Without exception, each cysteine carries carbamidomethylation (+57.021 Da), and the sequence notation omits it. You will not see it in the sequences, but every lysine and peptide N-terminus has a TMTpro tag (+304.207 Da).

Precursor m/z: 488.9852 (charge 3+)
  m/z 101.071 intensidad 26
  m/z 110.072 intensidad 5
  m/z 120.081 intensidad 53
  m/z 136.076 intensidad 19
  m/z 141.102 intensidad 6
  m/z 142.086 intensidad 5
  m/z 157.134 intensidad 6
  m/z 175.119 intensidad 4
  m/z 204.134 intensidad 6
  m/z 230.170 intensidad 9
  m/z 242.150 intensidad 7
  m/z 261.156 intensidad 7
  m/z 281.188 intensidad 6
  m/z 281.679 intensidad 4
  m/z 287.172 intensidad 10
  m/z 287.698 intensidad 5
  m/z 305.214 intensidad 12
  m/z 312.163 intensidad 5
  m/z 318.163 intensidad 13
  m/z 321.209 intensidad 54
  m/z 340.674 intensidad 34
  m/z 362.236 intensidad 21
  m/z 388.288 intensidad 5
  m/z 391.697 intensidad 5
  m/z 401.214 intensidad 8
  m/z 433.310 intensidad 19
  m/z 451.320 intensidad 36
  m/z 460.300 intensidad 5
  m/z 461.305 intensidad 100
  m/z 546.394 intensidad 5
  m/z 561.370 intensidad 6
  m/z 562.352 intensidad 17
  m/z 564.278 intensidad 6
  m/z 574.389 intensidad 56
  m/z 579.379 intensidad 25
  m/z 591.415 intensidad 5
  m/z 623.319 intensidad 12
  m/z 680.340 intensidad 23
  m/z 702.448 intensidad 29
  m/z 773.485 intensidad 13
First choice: GVIQAIQK
Assignment confidence: 99%
Modified residues: only the fixed ones | Elemental formula: C54[13C]14H119N13[15N]4O17 | Matched intensity: 54% | Backbone bonds with an ion: 7 of 7 | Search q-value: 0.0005 | Protein match: Reticulon-4 (RTN4, Q9NQC3) | Protein positions: 1059-1066 | Order taken from the database: none
Fragment matches: 101.07 [immonium Q] | 242.15 [IQ internal] | 281.68 [y(2)-NH3++] | 305.21 [intact tag] | 362.24 [b(1)] | 433.31 [a(2)] | 451.32 [y(1)] | 461.31 [b(2)] | 546.39 [a(3)] | 561.37 [y(2)-H2O] | 562.35 [y(2)-NH3] | 574.39 [b(3)] | 579.38 [y(2)] | 702.45 [b(4)] | 773.49 [b(5)]

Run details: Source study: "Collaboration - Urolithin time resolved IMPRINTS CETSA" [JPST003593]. The sample originates from Homo sapiens. Time-resolved IMPRINTS-CETSA was used to profile changes in protein thermal stability and abundance in HEK293 cells treated with urolithin. Cells from three biological replicates treated with DMSO or urolithin for 30 min, 2 h, 6 h and 12 h were heated and multiplexed with TMT16 labels, and each multiplex was fractionated before LC-MS. The sample: strain: HEK293; material: cells; fraction: 18. enzyme=trypsin. The spectra come from Q Exactive, and fragmentation was by HCD.